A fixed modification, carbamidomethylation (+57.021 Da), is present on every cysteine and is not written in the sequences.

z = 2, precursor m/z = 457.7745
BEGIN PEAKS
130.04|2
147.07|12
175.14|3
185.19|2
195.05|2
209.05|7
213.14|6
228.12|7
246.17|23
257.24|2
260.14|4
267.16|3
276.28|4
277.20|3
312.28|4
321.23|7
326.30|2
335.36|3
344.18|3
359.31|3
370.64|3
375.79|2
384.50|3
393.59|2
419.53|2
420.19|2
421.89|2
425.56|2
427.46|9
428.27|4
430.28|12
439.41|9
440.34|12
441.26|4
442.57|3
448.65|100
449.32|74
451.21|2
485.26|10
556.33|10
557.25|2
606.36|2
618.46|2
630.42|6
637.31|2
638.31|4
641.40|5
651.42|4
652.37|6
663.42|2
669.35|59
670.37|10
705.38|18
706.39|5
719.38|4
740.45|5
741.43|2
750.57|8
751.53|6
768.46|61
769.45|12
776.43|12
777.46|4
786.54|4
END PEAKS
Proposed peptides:
#1 QRAEAIVK (prob. 99%)
Mods: none
Calculated monoisotopic mass: 913.5345 Da
Bonds covered: 6 of 7
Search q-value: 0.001
Protein match: Uncharacterized protein (NWMN_0948, A0A0H3KFN5)
Organism: Staphylococcus aureus
Residues whose order the peaks leave open: A3-E4
Peak identities: 448.65 = precursor-18^2, 768.46 = b7, 669.35 = b6, 246.17 = y2, 430.28 = y4, 147.07 = y1, 485.26 = b4, 556.33 = b5, 670.37 = b6 M+1, 652.37 = b6-17, 630.42 = y6, 641.40 = a6, 740.45 = a7, 651.42 = b6-18, 786.54 = y7, 359.31 = y3, 267.16 = b2-18, 257.24 = a2, 557.25 = b5 M+1

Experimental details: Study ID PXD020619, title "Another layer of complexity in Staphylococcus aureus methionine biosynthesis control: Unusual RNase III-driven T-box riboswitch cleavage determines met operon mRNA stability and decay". Sample from Staphylococcus aureus subsp. aureus str. Newman. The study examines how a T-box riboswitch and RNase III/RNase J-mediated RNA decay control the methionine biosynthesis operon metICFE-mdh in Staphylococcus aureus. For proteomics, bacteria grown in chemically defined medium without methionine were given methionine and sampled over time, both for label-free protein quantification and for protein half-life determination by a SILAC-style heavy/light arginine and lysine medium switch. The proteins underwent trypsin digestion. Fragmentation by CID. Fragment masses are of low resolution, good to about 0.5 m/z.